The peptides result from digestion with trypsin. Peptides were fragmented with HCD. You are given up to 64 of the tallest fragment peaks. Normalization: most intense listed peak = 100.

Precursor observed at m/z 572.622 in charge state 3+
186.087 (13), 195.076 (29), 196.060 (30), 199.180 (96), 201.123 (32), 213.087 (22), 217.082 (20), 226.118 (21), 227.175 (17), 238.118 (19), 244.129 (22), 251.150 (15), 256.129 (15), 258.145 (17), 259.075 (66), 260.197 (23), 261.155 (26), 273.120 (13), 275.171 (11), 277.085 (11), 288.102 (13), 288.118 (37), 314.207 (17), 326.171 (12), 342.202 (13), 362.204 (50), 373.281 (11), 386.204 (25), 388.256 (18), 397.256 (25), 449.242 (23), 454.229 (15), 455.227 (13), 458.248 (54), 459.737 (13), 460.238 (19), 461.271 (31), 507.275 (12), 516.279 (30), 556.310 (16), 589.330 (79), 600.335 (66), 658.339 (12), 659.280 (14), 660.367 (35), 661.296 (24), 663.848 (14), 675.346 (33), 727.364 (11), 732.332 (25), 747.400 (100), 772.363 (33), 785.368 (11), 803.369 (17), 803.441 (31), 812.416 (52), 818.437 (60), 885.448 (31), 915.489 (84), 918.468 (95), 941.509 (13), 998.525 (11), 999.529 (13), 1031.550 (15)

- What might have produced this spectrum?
  EM(ox)ISEAVKPDPDLQK - confident

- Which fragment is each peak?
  [(275.171, "y2 +QK"), (388.256, "y3 +L"), (600.335, "y5 +PD"), (812.416, "y7 +PD"), (663.848, "y12^2"), (277.085, "b2 +EM(ox)"), (258.145, "y2-NH3"), (213.087, "b2-CH4SO"), (259.075, "b2-H2O"), (326.171, "b3-CH4SO")]
Probable second peptide in the scan: LLDKYDHLK/2 at m/z 572.82, with b2 227.175, y2 260.197, b3 342.202, y3 397.256, y5 675.346, y6 803.441, b7 885.448, y7 918.468, b8 998.525, y8 1031.550